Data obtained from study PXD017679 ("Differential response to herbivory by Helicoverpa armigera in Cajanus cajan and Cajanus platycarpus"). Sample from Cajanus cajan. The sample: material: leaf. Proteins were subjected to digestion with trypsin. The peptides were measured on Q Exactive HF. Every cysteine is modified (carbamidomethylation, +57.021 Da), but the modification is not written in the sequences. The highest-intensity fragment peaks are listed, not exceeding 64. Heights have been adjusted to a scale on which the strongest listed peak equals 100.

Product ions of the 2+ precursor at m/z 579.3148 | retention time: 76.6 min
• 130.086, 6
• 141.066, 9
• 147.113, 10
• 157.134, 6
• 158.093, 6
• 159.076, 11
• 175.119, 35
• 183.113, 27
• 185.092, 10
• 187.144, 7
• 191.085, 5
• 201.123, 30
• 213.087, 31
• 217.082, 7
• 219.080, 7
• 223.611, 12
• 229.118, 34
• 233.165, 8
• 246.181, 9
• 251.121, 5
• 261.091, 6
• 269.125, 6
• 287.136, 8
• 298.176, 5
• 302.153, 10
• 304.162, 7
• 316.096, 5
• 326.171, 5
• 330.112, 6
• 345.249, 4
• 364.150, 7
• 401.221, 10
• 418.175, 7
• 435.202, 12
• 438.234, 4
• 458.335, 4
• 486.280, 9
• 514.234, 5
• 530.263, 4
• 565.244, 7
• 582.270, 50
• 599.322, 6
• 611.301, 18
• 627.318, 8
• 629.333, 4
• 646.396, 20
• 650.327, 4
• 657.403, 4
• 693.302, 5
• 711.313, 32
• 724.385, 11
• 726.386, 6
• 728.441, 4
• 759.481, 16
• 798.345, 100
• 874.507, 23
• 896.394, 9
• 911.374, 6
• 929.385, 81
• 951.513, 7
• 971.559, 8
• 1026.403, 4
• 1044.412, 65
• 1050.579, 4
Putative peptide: GEPDIGMLVVK - probable
Modifications: none
Molecular formula: C51H88N12O16S
Calculated mass: 1156.6162 Da
Precursor error: -1.0 ppm
Bonds covered: 8 of 10
Neutral mass: 1156.615 Da
Annotation:
• 130.086, 6 "y1-NH3"
• 141.066, 9 "unassigned"
• 147.113, 10 "y1"
• 157.134, 6 "unassigned"
• 158.093, 6 "unassigned"
• 159.076, 11 "a2"
• 175.119, 35 "unassigned"
• 183.113, 27 "unassigned"
• 185.092, 10 "unassigned"
• 187.144, 7 "unassigned"
• 191.085, 5 "unassigned"
• 201.123, 30 "unassigned"
• 213.087, 31 "unassigned"
• 217.082, 7 "unassigned"
• 219.080, 7 "unassigned"
• 223.611, 12 "unassigned"
• 229.118, 34 "unassigned"
• 233.165, 8 "unassigned"
• 246.181, 9 "y2"
• 251.121, 5 "unassigned"
• 261.091, 6 "unassigned"
• 269.125, 6 "unassigned"
• 287.136, 8 "unassigned"
• 298.176, 5 "unassigned"
• 302.153, 10 "unassigned"
• 304.162, 7 "unassigned"
• 316.096, 5 "unassigned"
• 326.171, 5 "unassigned"
• 330.112, 6 "unassigned"
• 345.249, 4 "y3"
• 364.150, 7 "unassigned"
• 401.221, 10 "unassigned"
• 418.175, 7 "unassigned"
• 435.202, 12 "unassigned"
• 438.234, 4 "unassigned"
• 458.335, 4 "y4"
• 486.280, 9 "y9++"
• 514.234, 5 "unassigned"
• 530.263, 4 "unassigned"
• 565.244, 7 "unassigned"
• 582.270, 50 "unassigned"
• 599.322, 6 "unassigned"
• 611.301, 18 "unassigned"
• 627.318, 8 "unassigned"
• 629.333, 4 "unassigned"
• 646.396, 20 "y6"
• 650.327, 4 "unassigned"
• 657.403, 4 "unassigned"
• 693.302, 5 "unassigned"
• 711.313, 32 "unassigned"
• 724.385, 11 "unassigned"
• 726.386, 6 "unassigned"
• 728.441, 4 "unassigned"
• 759.481, 16 "y7"
• 798.345, 100 "unassigned"
• 874.507, 23 "y8"
• 896.394, 9 "unassigned"
• 911.374, 6 "unassigned"
• 929.385, 81 "unassigned"
• 951.513, 7 "unassigned"
• 971.559, 8 "y9"
• 1026.403, 4 "unassigned"
• 1044.412, 65 "unassigned"
• 1050.579, 4 "unassigned"
Another precursor seems to contribute: LDMSEFMER [z=2] - y1 175.119, b2 229.118, y2 304.162, y3 435.202, y4 582.270, y5 711.313, y6 798.345, y7 929.385, y8 1044.412